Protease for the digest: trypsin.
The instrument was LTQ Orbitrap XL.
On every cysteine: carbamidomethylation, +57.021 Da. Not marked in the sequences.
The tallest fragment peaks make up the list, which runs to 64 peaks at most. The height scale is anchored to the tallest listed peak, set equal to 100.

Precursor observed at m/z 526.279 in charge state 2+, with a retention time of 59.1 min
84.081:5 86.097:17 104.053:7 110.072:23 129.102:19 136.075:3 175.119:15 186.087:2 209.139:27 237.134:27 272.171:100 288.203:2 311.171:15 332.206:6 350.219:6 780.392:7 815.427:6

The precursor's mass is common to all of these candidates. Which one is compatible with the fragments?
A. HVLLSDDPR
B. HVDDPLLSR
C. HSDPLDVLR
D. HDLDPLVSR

A; HVLLSDDPR.

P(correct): 99%
Labelled peaks: 86.097 = imm(L/I); 110.072 = imm(H); 175.119 = y1; 209.139 = a2; 237.134 = b2; 272.171 = y2; 332.206 = b3-H2O; 350.219 = b3; 780.392 = b7; 815.427 = y7